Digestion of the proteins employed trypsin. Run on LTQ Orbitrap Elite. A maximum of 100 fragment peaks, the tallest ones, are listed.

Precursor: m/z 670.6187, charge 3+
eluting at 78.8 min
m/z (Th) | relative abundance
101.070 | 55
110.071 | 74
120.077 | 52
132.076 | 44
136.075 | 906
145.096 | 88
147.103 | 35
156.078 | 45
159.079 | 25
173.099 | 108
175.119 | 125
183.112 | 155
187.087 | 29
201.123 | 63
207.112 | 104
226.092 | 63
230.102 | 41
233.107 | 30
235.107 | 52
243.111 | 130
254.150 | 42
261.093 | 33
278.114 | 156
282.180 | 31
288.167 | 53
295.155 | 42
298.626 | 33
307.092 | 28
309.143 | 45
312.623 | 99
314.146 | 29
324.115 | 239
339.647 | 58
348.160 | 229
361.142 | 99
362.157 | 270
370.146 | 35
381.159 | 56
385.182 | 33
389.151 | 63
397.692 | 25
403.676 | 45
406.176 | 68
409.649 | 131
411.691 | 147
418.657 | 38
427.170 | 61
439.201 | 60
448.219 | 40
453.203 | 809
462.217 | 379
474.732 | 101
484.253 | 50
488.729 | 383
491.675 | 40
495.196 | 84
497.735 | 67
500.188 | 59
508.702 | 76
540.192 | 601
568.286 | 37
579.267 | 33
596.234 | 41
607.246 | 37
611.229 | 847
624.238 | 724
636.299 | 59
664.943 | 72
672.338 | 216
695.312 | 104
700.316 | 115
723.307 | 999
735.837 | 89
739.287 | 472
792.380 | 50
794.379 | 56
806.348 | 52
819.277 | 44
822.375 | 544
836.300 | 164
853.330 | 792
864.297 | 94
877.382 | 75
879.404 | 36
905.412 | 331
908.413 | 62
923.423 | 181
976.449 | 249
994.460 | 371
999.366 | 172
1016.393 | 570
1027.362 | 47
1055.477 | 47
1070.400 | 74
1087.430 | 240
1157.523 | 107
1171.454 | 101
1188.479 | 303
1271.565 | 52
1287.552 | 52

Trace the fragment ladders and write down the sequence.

The precursor sits at m/z 670.6187 with charge 3+, so the neutral mass is 2008.834 Da.

y ladder (C-terminus first), start = water + proton (19.018):
y1 175.119: +156.101 = R
y2 324.115: +148.996 = C(+45.99)
y4 540.192: +216.077 = maybe D + T, or E + S; order not shown
y5 611.229: +71.037 = A
y6 739.287: +128.058 = Q
y7 853.330: +114.043 = N
y8 1016.393: +163.063 = Y
y9 1087.430: +71.037 = A
y10 1188.479: +101.049 = T
y11 1287.552: +99.073 = V
Delta mass, final y ion to intact peptide (MH+): 722.29 = a stretch that the mass alone does not identify

b ions in order from the N-terminus, measured from a proton (1.007):
b? 495.196: +494.189 = a stretch that the mass alone does not identify
b? 624.238: +129.042 = E
b? 723.307: +99.069 = V
b? 822.375: +99.068 = V
b? 923.423: +101.048 = T
b? 994.460: +71.037 = A
b? 1157.523: +163.063 = Y
b? 1271.565: +114.042 = N

Result: [494.189 Da]EVVTAYNQA[216.077 Da]C(+45.99)R, incomplete where a mass is shown.

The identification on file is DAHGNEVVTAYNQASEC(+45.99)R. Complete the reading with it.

Gap 494.189 -> DAHGN (494.187)
Gap 216.077 -> SE (216.075)
Peptide mass: 2008.837 Da (calculated).

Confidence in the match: 99%
Assignments: imm. Q at 101.070 | imm. H at 110.071 | imm. Y at 136.075 | a2 at 159.079 | y1 at 175.119 | internal-VT-H2O at 183.112 | internal-VT at 201.123 | internal-AY-CO at 207.112 | internal-AY at 235.107 | internal-NQ at 243.111 | internal-YN at 278.114 | y2-NH3 at 307.092 | b6++ at 312.623 | internal-NQA at 314.146 | y2 at 324.115 | y6-H2O++ at 361.142 | b7++ at 362.157 | y6++ at 370.146 | b8++ at 411.691 | y7-NH3++ at 418.657 | y7++ at 427.170 | b9++ at 462.217 | b10-H2O++ at 488.729 | b5 at 495.196 | b10++ at 497.735 | y8-NH3++ at 500.188 | y8++ at 508.702 | y4 at 540.192 | b11++ at 579.267 | y5 at 611.229 | b6 at 624.238 | precursor-NH3+++ at 664.943 | a7 at 695.312 | b13++ at 700.316 | b7 at 723.307 | b14++ at 735.837 | y6 at 739.287 | a8 at 794.379 | y14-H2O++ at 806.348 | b8 at 822.375 | y7-NH3 at 836.300 | y7 at 853.330 | b9-H2O at 905.412 | b9 at 923.423 | b10-H2O at 976.449 | b10 at 994.460 | y8-NH3 at 999.366 | y8 at 1016.393 | y9-NH3 at 1070.400 | y9 at 1087.430 | b11 at 1157.523 | y10-NH3 at 1171.454 | y10 at 1188.479 | b12 at 1271.565 | y11 at 1287.552